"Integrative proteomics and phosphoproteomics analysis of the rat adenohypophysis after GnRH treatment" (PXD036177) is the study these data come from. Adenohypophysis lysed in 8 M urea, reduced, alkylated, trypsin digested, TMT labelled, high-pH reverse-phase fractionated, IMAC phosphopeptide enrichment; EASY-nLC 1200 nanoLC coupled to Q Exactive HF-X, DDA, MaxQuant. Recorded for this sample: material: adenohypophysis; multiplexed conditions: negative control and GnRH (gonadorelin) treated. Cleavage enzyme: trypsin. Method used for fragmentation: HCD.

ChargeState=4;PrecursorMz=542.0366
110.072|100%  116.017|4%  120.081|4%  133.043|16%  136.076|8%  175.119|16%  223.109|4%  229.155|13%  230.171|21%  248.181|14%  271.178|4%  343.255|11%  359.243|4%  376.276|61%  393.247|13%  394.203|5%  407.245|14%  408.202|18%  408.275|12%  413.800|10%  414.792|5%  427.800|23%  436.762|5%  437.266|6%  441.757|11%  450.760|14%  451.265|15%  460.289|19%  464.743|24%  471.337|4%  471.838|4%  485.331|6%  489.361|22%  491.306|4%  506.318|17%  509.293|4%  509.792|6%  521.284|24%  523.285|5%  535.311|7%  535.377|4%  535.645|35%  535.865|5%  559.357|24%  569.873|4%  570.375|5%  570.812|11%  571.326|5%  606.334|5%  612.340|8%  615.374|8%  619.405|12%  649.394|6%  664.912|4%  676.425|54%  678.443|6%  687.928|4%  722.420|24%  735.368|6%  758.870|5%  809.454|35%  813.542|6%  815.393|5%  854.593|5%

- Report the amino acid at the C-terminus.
  Lysine, written K.

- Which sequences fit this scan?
  (+229.16)-MTESHLLVTC(+57.02)DC(+57.02)LK(+229.16) (0.99)

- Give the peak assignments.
  110.072  Imm-H
133.043  Imm-C(cam)
230.171  tag ion
376.276  y1
408.202  b5^2+
451.265  internal-SHLL
464.743  b6^2+
489.361  y2
521.284  b7^2+
570.812  b8^2+
612.340  b9-H2O^2+
649.394  y3
758.870  b11^2+
815.393  b5
Likely also present: (+229.16)-LYLGHSYVTAIR, charge 3, m/z 541.32; its peaks: y1 175.119, y3 359.243, y4 460.289, b2 506.318, y5 559.357, b3 619.405, b4 676.425, y6 722.420, y7 809.454